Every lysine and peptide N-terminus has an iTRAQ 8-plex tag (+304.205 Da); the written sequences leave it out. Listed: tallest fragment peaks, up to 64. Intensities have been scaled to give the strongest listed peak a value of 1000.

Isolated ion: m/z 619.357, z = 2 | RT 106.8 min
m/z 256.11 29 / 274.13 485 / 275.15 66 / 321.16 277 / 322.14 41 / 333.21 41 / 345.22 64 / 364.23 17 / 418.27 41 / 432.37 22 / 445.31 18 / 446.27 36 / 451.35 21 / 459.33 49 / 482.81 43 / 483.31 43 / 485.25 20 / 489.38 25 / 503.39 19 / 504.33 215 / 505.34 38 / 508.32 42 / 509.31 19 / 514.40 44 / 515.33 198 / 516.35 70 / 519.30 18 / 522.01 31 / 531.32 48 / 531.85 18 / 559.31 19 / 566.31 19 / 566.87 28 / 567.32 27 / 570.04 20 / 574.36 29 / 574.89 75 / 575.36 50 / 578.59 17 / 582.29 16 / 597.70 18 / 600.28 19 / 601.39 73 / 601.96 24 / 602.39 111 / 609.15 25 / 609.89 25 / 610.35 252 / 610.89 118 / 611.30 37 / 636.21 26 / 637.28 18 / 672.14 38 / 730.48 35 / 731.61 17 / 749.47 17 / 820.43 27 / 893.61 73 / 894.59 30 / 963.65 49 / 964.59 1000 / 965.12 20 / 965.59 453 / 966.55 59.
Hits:
1. LALQYAPSA (0.99)
Modified residues: only the fixed ones; Molecular formula: C50[13C]7H92N13[15N]O16; Calculated mass: 1236.7021 Da; Backbone bonds with an ion: 6 of 8; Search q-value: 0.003; Measured neutral mass: 1236.699 Da
Fragment assignments:
m/z 256.11 29 = y3-H2O / 274.13 485 = y3 / 275.15 66 = none / 321.16 277 = none / 322.14 41 = none / 333.21 41 = none / 345.22 64 = y4 / 364.23 17 = none / 418.27 41 = b1 / 432.37 22 = none / 445.31 18 = none / 446.27 36 = none / 451.35 21 = none / 459.33 49 = none / 482.81 43 = none / 483.31 43 = none / 485.25 20 = none / 489.38 25 = b2 / 503.39 19 = none / 504.33 215 = none / 505.34 38 = none / 508.32 42 = y5 / 509.31 19 = y5 13C / 514.40 44 = none / 515.33 198 = none / 516.35 70 = none / 519.30 18 = none / 522.01 31 = none / 531.32 48 = none / 531.85 18 = none / 559.31 19 = none / 566.31 19 = none / 566.87 28 = none / 567.32 27 = none / 570.04 20 = none / 574.36 29 = a3 / 574.89 75 = none / 575.36 50 = none / 578.59 17 = none / 582.29 16 = none / 597.70 18 = none / 600.28 19 = none / 601.39 73 = none / 601.96 24 = none / 602.39 111 = b3 / 609.15 25 = none / 609.89 25 = none / 610.35 252 = precursor-H2O(2+) / 610.89 118 = none / 611.30 37 = none / 636.21 26 = y6 / 637.28 18 = none / 672.14 38 = none / 730.48 35 = b4 / 731.61 17 = b4 13C / 749.47 17 = none / 820.43 27 = y8 / 893.61 73 = b5 / 894.59 30 = b5 13C / 963.65 49 = none / 964.59 1000 = b6 / 965.12 20 = none / 965.59 453 = none / 966.55 59 = none.

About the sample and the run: Sample origin: Rattus norvegicus. Conditions of this sample: strain: Sprague Dawley; material: primary neonatal cardiomyocytes; treatment: anti-Flag immunoprecipitation; medium: DMEM/F12 with 10% fetal bovine serum; mixed conditions: 3 Flag-MEF2A transfected and 3 non-transfected control IPs. The digesting enzyme was trypsin. Mass spectrometer Orbitrap Fusion, fragmentation CID. The fragment scans are low resolution (about ±0.5 m/z).